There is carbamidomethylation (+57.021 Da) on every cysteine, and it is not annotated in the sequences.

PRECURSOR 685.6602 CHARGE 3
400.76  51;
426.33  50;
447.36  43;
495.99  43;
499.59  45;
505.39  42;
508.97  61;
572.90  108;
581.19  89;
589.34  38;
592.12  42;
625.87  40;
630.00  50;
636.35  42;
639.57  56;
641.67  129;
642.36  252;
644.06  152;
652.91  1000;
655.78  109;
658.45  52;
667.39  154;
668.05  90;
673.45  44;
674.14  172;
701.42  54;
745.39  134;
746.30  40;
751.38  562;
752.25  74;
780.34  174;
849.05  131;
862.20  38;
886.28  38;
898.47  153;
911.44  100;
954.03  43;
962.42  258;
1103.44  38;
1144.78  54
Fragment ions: 751.38: y7, 911.44: y8 +C, 655.78: y12++, 886.28: y16++, 658.45: b5, 745.39: b6 +S, 508.97: b9++ +PSS, 572.90: b10++ +Q, 652.91: b11++ +C, 701.42: b12++ +P, 780.34: b14++ +SA, 849.05: b15++ +H, 898.47: b16++ +V, 962.42: b17++ +Q, 642.36: b17+++, 636.35: y6-H2O, 644.06: b11-H2O++, 746.30: b6 isotope, 752.25: y7 isotope
First choice: RQPEFSPSSQCPSAHVQL (confident, 99%)
Calculated monoisotopic mass: 2053.9640 Da | Precursor error: -2.5 ppm | Intensity explained: 72% | Backbone bonds with an ion: 11 of 17 | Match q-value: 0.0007 | Protein: Isoform 2 of Metabotropic glutamate receptor 1 (Grm1, P97772-2) | Position in protein: 889-906 | Protein's organism: Mus musculus | Residues the ladder does not order: R1-Q2, P3-F5, P7-S9, S13-A14

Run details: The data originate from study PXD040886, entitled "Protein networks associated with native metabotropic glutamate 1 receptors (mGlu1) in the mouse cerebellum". Sample species: Mus musculus. Protein cleavage by trypsin. Data were collected with CID fragmentation on LTQ Orbitrap. The fragment scans are low resolution (about ±0.5 m/z).